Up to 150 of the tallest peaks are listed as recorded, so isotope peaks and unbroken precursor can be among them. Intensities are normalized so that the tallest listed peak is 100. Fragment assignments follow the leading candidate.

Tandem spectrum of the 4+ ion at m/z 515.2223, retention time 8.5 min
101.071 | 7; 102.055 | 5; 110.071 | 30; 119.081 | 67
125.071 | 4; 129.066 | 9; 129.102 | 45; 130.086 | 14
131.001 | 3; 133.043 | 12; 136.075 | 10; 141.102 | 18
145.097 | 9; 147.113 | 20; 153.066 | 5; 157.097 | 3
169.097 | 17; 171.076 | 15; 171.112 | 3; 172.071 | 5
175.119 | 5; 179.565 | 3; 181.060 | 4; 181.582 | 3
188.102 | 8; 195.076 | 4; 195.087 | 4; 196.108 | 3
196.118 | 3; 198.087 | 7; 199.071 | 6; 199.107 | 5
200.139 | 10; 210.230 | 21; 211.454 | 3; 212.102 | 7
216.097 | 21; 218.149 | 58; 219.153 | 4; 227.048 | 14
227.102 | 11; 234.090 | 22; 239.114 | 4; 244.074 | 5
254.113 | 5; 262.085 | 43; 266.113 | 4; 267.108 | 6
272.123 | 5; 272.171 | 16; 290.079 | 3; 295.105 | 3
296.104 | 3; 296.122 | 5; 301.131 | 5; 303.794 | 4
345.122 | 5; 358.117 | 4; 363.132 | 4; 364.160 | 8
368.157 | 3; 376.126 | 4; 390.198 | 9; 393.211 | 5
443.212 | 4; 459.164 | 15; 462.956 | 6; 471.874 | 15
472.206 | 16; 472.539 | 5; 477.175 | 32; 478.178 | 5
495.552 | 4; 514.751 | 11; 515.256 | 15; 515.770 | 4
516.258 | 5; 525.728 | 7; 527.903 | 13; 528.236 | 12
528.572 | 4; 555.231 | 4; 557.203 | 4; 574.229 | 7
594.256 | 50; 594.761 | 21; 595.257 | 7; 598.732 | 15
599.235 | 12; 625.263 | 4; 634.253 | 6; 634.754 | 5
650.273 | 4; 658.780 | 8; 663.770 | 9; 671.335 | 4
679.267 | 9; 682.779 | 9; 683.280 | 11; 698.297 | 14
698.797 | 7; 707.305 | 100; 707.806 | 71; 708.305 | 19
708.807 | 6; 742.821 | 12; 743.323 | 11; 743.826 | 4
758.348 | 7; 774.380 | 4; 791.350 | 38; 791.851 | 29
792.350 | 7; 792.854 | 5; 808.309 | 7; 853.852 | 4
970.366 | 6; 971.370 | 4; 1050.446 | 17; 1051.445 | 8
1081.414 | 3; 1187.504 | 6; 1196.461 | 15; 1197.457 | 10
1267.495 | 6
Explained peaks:
m/z 707.305: y13++
m/z 707.806: y13++ isotope
m/z 218.149: y2+
m/z 594.256: y11++
m/z 129.102: y1-H2O+
m/z 262.085: b2+
m/z 791.350: y15++
m/z 477.175: b4+
m/z 110.071: H immonium
m/z 791.851: y15++ isotope
m/z 234.090: a2+
m/z 216.097: internal-TN
m/z 594.761: y11++ isotope
m/z 147.113: y1+
m/z 708.305: y13++ 2nd isotope
m/z 141.102: internal-PA-CO
m/z 169.097: internal-PA
m/z 1050.446: y10+
m/z 472.206: y13+++ isotope
m/z 471.874: y13+++
m/z 459.164: b4-H2O+
m/z 698.297: y13-H2O++
m/z 130.086: y1-NH3+
m/z 527.903: y15+++
m/z 742.821: y14++
m/z 528.236: y15+++ isotope
m/z 133.043: C(cam) immonium
m/z 227.102: internal-PE
m/z 743.323: y14++ isotope
m/z 200.139: y2-H2O+
m/z 679.267: y6+
m/z 390.198: y4+
m/z 364.160: internal-PEH
m/z 188.102: internal-TN-CO
m/z 1051.445: y10+ isotope
m/z 658.780: y12++
m/z 212.102: internal-NP
m/z 698.797: y13-H2O++ isotope
m/z 808.309: y7+
m/z 198.087: internal-TN-H2O
m/z 525.728: y10++
m/z 792.350: y15++ 2nd isotope
m/z 574.229: b5+
m/z 595.257: y11++ 2nd isotope
m/z 1187.504: y11+
m/z 708.807: y13++ 3rd isotope
m/z 267.108: internal-EH
m/z 472.539: y13+++ 2nd isotope
m/z 244.074: b2-H2O+
m/z 199.107: internal-PE-CO
m/z 345.122: b3-H2O+
m/z 478.178: b4+ isotope
m/z 102.055: E immonium
m/z 792.854: y15++ 3rd isotope
m/z 195.087: internal-HG
m/z 358.117: internal-C(+57.02)TN-H2O
m/z 219.153: y2+ isotope
m/z 528.572: y15+++ 2nd isotope
m/z 376.126: internal-C(+57.02)TN
m/z 239.114: internal-EH-CO
m/z 557.203: b5-NH3+
m/z 743.826: y14++ 2nd isotope
m/z 363.132: b3+
m/z 495.552: y14+++
m/z 290.079: internal-EC(+57.02)
Shortlist:
- TC(+57.02)TNPAPEHGGKEC(+57.02)EGDAK - near certain, 99%
Modified residues: carbamidomethylation on C2 and carbamidomethylation on C14
Calculated mass: 2056.8579 Da
Mass error: +1.1 ppm
Matched intensity: 69%
Backbone bonds with an ion: 13 of 18
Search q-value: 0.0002
Neutral mass: 2056.860 Da

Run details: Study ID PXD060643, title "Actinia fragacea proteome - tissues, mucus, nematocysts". Source species: Actinia fragacea. Recorded for this sample: material: nematocysts; extract: SDT buffer protein extract, trypsin digest. Enzyme used for proteolysis: trypsin. Instrument = Q Exactive HF.